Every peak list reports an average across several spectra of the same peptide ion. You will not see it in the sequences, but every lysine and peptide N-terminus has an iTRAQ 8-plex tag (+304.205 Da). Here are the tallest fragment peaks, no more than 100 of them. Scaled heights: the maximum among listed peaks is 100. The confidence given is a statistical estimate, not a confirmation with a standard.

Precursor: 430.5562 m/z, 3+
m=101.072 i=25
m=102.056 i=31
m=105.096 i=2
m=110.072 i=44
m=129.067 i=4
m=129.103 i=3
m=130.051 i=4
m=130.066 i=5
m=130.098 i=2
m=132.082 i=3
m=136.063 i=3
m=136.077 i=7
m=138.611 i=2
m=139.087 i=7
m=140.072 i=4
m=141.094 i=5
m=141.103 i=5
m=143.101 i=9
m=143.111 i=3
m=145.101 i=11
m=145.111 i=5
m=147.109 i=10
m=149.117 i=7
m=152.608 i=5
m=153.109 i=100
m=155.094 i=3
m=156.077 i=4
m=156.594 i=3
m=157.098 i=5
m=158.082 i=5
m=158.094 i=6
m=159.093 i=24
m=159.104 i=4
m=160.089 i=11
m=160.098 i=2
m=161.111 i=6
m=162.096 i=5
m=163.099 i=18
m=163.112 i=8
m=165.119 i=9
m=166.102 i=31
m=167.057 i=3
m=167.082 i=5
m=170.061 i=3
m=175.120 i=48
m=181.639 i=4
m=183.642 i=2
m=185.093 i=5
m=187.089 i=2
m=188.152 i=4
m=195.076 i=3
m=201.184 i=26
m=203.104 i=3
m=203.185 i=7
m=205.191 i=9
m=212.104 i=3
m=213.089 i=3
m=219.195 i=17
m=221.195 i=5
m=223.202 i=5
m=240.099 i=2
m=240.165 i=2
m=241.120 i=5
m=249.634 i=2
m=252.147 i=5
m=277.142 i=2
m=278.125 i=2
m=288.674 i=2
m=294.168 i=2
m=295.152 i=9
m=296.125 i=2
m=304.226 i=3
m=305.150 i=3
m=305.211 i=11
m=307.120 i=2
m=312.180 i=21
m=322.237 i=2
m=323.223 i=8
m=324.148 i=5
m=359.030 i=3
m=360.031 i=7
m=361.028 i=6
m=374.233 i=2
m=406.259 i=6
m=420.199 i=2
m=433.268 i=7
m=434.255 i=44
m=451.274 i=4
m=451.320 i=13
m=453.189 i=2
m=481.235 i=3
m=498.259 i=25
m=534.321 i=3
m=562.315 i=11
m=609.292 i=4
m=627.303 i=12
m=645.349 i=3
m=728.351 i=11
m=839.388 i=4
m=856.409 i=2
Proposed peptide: EQTEWHR
Probability: 99%
Cleavages seen: 6 of 6
Ions assigned: 175.12 y1, 434.26 b1, 110.07 Imm-H, 102.06 Imm-E, 101.07 Imm-Q, 498.26 y3, 159.09 Imm-W, 312.18 y2, 627.30 y4, 305.21 tag ion, 562.32 b2, 728.35 y5, 295.15 y2-NH3, 158.09 y1-NH3, 406.26 a1, 241.12 y3-NH3^2+, 609.29 y4-H2O, 839.39 y6-NH3, 645.35 b3-H2O, 156.59 y2^2+, 481.24 y3-NH3, 305.15 y4-H2O^2+, 534.32 a2, 249.63 y3^2+, 856.41 y6, 160.10 Imm-W M+1, 294.17 y2-H2O, 453.19 internal EWH, 420.20 y6-NH3^2+

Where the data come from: The sample was obtained from Escherichia coli. These are HCD spectra.